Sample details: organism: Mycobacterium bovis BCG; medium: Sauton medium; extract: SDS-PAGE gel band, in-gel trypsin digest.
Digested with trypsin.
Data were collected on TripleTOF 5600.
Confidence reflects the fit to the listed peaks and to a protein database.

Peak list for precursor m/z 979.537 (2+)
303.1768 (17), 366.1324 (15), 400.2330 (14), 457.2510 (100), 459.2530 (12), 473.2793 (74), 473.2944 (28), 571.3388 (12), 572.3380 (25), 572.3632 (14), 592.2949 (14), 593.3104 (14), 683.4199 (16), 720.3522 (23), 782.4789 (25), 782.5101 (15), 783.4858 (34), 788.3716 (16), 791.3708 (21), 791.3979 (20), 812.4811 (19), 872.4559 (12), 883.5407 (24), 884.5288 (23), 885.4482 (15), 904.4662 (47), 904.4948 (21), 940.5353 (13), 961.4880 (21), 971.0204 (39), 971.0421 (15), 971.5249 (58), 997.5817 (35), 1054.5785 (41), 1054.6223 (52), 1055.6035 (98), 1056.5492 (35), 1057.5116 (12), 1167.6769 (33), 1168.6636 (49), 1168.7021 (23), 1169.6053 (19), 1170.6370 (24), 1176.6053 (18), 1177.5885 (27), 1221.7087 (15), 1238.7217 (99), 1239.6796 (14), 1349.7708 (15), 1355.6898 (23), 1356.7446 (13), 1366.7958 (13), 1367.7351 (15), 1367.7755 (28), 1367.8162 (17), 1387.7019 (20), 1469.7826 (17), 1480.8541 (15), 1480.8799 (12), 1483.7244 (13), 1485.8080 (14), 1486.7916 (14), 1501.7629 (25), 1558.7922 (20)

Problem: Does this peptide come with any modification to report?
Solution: No, none to report.

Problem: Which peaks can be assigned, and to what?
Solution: 303.1768 = y2, 473.2793 = y4, 572.3632 = y5, 782.4789 = y7, 883.5407 = y8, 997.5817 = y9, 1054.5785 = y10, 1167.6769 = y11, 1238.7217 = y12, 1366.7958 = y13, 366.1324 = b3, 592.2949 = b5, 720.3522 = b6, 791.3979 = b7, 904.4662 = b8, 961.4880 = b9, 1176.6053 = b11, 1485.8080 = b14, 1221.7087 = y12-NH3, 1349.7708 = y13-NH3, 1057.5116 = b10-H2O, 971.0204 = p-NH3²⁺, 971.5249 = p-NH3²⁺+i, 1367.8162 = y13+i, 1486.7916 = b14+i

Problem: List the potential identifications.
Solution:
* YDSLLQALGNTPLVGLQR, probability 99%
Looks chimeric with: ITWSNWIDEQLLGPQR/2 at m/z 978.50, with 400.2330 = y3, 457.2510 = y4, 683.4199 = y6, 788.3716 = b6